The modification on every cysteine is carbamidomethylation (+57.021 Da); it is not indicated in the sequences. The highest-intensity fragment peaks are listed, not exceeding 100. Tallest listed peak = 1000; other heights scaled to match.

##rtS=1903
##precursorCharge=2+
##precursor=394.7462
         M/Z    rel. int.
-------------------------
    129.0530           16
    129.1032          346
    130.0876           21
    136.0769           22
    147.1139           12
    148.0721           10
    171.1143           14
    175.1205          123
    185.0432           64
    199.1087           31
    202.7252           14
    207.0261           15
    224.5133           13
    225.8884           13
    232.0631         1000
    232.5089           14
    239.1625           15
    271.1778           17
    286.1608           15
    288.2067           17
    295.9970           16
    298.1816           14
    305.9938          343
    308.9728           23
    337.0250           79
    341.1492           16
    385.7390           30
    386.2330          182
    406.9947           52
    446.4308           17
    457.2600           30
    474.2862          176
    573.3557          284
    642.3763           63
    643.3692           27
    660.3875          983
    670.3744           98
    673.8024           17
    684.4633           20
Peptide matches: {"KSVWLR": 0.99}
Monoisotopic mass: 787.4705 Da; Precursor mass error: +9.4 ppm; Bonds covered: 5 of 5; Organism: Homo sapiens; Observed mass: 787.478 Da; Residues the ladder does not order: none
Marked peaks: 660.3875 [y5+], 573.3557 [y4+], 386.2330 [prec-NH3++], 474.2862 [y3+], 175.1205 [y1+], 642.3763 [y5-H2O+], 199.1087 [b2-NH3+], 457.2600 [y3-NH3+], 385.7390 [prec-H2O++], 271.1778 [y2-NH3+], 288.2067 [y2+], 298.1816 [b3-NH3+]

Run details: The material is from Homo sapiens. Protease: trypsin. Fragmentation method: HCD.